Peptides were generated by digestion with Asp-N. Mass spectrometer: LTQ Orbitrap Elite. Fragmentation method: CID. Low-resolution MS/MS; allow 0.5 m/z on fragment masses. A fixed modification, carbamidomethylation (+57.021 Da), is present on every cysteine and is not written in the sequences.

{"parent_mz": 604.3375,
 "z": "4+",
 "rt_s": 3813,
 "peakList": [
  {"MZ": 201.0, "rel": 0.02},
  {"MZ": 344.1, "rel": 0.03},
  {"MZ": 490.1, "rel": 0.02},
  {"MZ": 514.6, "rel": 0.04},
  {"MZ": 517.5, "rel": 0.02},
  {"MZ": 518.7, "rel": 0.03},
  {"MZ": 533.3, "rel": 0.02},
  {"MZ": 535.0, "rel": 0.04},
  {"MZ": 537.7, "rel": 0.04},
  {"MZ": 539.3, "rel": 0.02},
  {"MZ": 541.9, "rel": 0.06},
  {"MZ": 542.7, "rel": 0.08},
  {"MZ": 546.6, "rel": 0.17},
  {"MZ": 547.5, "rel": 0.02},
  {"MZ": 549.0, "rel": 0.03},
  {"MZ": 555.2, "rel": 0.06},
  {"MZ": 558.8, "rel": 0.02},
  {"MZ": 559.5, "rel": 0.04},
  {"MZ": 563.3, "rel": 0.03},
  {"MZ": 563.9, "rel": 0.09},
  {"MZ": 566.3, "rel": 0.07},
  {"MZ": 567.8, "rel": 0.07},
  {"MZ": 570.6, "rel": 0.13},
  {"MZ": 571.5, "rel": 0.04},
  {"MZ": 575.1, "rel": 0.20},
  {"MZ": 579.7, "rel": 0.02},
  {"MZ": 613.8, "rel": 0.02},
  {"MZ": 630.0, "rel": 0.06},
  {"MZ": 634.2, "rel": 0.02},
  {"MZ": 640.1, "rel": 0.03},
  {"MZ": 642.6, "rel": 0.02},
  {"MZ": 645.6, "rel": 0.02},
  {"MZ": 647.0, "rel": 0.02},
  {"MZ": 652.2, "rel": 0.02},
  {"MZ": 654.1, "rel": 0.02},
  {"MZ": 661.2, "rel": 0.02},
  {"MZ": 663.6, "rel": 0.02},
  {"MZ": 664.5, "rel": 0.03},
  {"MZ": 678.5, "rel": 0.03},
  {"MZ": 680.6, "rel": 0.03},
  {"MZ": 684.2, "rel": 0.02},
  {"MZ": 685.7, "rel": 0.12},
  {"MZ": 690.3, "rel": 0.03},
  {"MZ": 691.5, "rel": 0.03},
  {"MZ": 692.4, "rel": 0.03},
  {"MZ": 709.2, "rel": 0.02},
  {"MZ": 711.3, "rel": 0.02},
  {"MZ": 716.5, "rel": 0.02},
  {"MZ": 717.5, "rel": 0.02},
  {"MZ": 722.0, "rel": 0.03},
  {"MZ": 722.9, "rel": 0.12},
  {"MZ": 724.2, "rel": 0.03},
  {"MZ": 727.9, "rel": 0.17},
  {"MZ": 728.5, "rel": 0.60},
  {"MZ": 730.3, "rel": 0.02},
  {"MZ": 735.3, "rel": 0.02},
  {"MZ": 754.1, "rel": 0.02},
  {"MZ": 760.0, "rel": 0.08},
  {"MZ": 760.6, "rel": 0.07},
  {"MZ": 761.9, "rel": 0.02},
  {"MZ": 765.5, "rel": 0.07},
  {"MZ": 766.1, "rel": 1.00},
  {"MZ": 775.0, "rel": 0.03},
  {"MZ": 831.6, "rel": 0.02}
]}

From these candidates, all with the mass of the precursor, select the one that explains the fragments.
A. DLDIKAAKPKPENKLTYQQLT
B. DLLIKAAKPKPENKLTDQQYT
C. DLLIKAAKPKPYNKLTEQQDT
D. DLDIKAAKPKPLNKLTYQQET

A - DLDIKAAKPKPENKLTYQQLT. b and y ions matched to peaks: 13 for A, 6 for B, 5 for C and 8 for D.

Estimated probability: 98%
Peaks accounted for: {"652.2": "y5", "685.7": "b18³⁺ or y18-NH3³⁺", "722.9": "y12-H2O²⁺", "728.5": "b19³⁺", "766.1": "b20³⁺ or b14-H2O²⁺", "775.0": "b14²⁺"}